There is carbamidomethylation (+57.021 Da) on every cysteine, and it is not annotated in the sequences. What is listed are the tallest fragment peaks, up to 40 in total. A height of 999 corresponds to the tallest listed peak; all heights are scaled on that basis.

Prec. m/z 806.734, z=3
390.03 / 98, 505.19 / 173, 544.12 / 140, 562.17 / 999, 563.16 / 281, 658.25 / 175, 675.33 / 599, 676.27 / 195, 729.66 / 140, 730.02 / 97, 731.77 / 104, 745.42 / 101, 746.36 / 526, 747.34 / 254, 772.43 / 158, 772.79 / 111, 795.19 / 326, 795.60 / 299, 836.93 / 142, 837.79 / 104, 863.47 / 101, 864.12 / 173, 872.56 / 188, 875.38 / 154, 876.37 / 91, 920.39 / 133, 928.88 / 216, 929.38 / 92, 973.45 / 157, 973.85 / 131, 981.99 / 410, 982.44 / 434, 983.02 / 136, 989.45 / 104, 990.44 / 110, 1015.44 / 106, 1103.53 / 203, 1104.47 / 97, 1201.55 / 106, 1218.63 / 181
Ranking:
* VDLKPGQTFTLDNNEALGDQSR [99%]
Formula: C102H164N30O38
Monoisotopic mass: 2417.1823 Da
Cleavages seen: 10 of 21
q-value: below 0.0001
Interpreted peaks: 505.19: y4; 562.17: y5; 563.16: y5 iso1; 658.25: y6-NH3 or b12^2; 675.33: y6; 676.27: y6 iso1; 746.36: y7; 747.34: y7 iso1; 772.43: b14^2; 836.93: b15^2; 863.47: b16-H2O^2; 872.56: b16^2; 875.38: y8; 876.37: y8 iso1; 928.88: b17^2; 982.44: y18^2; 989.45: y9; 1015.44: b19^2; 1103.53: y10; 1104.47: y10 iso1; 1218.63: y11

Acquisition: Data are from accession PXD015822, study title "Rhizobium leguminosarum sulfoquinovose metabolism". The sample was prepared from Rhizobium cf. leguminosarum. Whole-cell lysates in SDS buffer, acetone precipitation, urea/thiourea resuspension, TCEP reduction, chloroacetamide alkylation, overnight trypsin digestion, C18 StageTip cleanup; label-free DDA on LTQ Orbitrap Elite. The sample: material: whole cell lysate; treatment: sulfoquinovose. The digesting enzyme was trypsin. Spectra from LTQ Orbitrap Elite, fragmentation method CID. The fragment scans are low resolution (about ±0.5 m/z).